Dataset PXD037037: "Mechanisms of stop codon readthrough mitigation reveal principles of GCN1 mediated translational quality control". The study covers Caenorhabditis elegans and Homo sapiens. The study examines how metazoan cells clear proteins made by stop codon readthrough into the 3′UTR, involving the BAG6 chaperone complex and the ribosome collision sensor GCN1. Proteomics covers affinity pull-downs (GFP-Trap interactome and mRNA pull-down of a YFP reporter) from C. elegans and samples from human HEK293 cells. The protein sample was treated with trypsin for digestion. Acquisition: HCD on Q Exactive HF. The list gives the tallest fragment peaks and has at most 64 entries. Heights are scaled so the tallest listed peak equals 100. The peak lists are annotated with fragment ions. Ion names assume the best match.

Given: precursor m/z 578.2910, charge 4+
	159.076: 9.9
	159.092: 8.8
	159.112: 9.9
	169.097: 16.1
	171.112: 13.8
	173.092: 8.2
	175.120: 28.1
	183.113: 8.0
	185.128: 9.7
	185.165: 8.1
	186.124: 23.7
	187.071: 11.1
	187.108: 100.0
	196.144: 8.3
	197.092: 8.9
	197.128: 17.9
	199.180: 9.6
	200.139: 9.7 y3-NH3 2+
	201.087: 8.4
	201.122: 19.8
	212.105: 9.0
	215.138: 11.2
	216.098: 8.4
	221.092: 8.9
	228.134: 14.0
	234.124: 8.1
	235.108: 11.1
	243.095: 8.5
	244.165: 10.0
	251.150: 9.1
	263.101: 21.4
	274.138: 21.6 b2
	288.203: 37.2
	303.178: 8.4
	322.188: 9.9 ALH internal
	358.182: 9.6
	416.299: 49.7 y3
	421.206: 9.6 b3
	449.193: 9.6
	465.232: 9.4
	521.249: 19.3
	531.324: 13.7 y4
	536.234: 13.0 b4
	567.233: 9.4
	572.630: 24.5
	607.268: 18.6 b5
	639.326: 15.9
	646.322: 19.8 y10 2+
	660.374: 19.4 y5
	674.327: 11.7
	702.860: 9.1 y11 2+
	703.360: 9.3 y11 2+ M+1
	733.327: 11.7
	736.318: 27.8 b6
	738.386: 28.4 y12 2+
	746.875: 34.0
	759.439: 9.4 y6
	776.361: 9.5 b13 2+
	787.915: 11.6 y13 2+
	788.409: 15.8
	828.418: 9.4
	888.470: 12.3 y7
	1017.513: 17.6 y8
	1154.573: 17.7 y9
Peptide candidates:
* SK(cm)FDAEVALHHEEVEDLRK, probability 75%
Neutral mass: 2309.135 Da